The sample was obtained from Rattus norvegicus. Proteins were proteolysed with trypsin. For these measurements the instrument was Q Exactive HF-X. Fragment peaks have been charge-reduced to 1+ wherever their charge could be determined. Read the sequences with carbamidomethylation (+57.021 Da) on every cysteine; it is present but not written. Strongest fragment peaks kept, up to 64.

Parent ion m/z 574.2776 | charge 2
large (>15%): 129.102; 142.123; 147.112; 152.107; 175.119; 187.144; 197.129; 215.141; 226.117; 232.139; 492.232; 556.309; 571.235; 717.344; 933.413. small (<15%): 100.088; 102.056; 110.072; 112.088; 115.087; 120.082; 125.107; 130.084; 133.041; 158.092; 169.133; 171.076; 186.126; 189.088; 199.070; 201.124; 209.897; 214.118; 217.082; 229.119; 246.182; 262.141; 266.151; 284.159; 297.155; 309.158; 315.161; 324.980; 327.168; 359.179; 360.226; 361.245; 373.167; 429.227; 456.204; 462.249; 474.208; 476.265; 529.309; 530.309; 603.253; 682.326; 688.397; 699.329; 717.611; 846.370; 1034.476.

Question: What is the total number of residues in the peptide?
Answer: Residue count: 10.

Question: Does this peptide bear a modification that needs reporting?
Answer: No modification to report.

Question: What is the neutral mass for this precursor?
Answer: The m/z less the proton mass (1.00728), all multiplied by 2, is 1146.541 Da.

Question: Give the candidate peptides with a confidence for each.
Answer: LTSEPQTEDK (prob. 99%)

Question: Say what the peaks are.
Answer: 102.056 (immonium E), 129.102 (y1-H2O), 130.084 (y1-NH3), 147.112 (y1), 171.076 (internal TS-H2O), 187.144 (a2), 189.088 (internal TS), 197.129 (b2-H2O), 199.070 (internal SE-H2O), 215.141 (b2), 217.082 (internal SE), 226.117 (internal PQ), 262.141 (y2), 284.159 (b3-H2O), 309.158 (internal PQT-H2O), 327.168 (internal PQT), 359.179 (y6^2), 373.167 (y3-H2O), 492.232 (y4), 571.235 (internal PQTED), 603.253 (y5-NH3), 699.329 (y6-H2O), 717.344 (y6), 846.370 (y7), 933.413 (y8), 1034.476 (y9)

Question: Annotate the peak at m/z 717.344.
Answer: It is y6 at m/z 717.344: the last 6 residues (PQTEDK), charge 1+.

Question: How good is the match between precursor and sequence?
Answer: The error is +0.2 ppm, given a calculated m/z of 574.2775.